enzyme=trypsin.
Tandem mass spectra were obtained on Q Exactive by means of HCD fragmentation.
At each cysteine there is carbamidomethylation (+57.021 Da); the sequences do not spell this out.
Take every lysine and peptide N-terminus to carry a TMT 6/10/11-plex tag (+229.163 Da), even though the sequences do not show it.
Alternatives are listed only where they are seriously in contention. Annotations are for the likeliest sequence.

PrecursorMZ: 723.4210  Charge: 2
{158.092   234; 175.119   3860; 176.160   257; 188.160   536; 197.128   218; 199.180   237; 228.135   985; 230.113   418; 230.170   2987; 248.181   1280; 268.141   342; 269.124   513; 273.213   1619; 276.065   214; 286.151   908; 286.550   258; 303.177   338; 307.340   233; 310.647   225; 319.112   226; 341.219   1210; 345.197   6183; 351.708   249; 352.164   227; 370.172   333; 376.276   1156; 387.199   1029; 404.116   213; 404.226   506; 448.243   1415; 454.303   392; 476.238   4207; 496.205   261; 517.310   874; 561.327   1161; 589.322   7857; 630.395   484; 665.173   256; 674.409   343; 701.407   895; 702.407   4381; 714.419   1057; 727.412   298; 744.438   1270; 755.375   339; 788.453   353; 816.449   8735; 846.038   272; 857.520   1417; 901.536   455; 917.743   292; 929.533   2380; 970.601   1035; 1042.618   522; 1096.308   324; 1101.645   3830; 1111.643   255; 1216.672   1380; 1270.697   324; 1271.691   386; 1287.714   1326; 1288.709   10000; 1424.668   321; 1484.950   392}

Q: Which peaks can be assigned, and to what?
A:
y1-NH3 158.092
y1 175.119
int(IN) 228.135
int(TQ) 230.113
tag ion 230.170
y2-NH3 286.151
y2 303.177
int(LIN) 341.219
b1 345.197
y3-NH3 387.199
y3 404.226
a2 448.243
int(LINI) 454.303
b2 476.238
y4 517.310
a3 561.327
b3 589.322
y5 630.395
a4 674.409
b4 702.407
prec-H2O^2+ 714.419
y6-NH3 727.412
y6 744.438
a5 788.453
b5 816.449
y7 857.520
a6 901.536
b6 929.533
y8 970.601
b7 1042.618
y9 1101.645

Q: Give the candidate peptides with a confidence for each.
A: DMLINILTQR
Posterior probability: 99%

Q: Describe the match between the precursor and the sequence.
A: With a calculated m/z of 723.4210, the error comes to 0.0 ppm.

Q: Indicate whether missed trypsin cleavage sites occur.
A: No missed sites.

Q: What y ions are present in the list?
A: y1, y2, y3, y4, y5, y6, y7, y8 and y9.

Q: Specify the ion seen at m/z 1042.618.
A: mz=1042.618; ion=b7; description=the first 7 residues (DMLINIL), charge 1+